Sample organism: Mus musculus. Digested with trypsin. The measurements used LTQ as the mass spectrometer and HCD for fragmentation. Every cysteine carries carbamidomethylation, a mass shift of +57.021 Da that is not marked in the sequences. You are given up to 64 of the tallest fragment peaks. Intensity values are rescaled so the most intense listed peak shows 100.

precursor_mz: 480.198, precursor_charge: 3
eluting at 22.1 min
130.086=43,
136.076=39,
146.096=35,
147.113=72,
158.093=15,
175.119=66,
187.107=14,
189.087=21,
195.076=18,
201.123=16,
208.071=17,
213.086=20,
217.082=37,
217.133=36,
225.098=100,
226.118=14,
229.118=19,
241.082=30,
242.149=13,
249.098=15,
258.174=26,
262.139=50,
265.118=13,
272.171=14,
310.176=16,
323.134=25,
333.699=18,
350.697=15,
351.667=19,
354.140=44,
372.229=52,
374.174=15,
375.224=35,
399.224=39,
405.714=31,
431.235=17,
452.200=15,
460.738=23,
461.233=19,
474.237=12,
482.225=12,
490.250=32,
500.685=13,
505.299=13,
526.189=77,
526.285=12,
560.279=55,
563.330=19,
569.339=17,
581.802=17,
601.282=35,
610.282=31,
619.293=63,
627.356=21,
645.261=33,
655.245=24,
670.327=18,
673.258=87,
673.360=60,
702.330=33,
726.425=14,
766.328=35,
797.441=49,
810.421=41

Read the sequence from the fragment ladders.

Converting the precursor at m/z 480.198 (3+) to neutral mass gives 1437.572 Da.

Here is the y series, read from the C-terminus and starting from water plus a proton (19.018):
y1 147.113: +128.095 = K
y2 262.139: +115.026 = D
y3 375.224: +113.085 = L/I
y4 490.250: +115.026 = D
y5 619.293: +129.043 = E
y6 766.328: +147.035 = M(+15.99)
From the final y ion to the whole peptide (MH+): 672.25 = an unresolved gap

b ions, from the N-terminus, starting at a proton (1.007):
b2 225.098: +224.091 = a gap that could be H + S
b3 354.140: +129.042 = E
b5 526.189: +172.049 = a gap that could be D + G
b6 673.258: +147.069 = F

That gives <224.091>E<172.049>FM[Oxidation]EDLDK; these steps do not settle the rest. L is written for L/I.

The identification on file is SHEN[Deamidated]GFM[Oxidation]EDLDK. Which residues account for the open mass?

224.091 = SH (calculated 224.091)
172.049 = N[Deamidated]G (calculated 172.048)
Whole peptide: calculated 1437.572 Da, measured 1437.572.

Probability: 95%
Ions assigned: 130.086 = y1-NH3; 147.113 = y1; 225.098 = b2; 262.139 = y2; 354.140 = b3; 375.224 = y3; 490.250 = y4; 526.189 = b5; 601.282 = y5-H2O; 619.293 = y5; 645.261 = a6; 655.245 = b6-H2O; 673.258 = b6; 702.330 = y6-CH4SO; 766.328 = y6